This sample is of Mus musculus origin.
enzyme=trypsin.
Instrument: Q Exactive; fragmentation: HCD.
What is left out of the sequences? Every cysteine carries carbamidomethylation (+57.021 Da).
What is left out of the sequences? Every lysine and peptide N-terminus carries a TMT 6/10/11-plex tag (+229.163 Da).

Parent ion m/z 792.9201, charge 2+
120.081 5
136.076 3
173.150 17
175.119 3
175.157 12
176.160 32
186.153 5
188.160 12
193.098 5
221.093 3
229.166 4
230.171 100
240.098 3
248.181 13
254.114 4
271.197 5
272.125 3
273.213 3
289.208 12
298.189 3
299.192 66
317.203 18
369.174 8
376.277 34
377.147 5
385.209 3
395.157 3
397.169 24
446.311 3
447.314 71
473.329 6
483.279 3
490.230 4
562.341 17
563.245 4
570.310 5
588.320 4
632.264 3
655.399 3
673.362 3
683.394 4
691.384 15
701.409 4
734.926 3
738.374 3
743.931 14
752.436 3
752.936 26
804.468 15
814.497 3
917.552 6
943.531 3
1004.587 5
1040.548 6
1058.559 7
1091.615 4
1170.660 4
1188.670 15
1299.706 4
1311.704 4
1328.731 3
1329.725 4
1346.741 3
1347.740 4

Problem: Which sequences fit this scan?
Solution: S[Phospho]PSSLLEDAK [99%]

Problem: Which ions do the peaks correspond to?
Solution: 376.277 = y1 | 447.314 = y2 | 562.341 = y3 | 691.384 = y4 | 804.468 = y5 | 917.552 = y6 | 1004.587 = y7 | 1091.615 = y8 | 1188.670 = y9 | 397.169 = b1 | 1170.660 = y9-H2O | 483.279 = b3-H3PO4 | 563.245 = b3-H2O | 570.310 = b4-H3PO4 | 683.394 = b5-H3PO4 | 1040.548 = b8-H3PO4 | 369.174 = a1 | 743.931 = precursor-H3PO4++ | 254.114 = internal-PSS-H2O | 272.125 = internal-PSS | 385.209 = internal-PSSL | 230.171 = whole tag

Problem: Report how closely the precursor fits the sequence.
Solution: The calculated m/z equals 792.9180; accordingly, the error equals +2.7 ppm.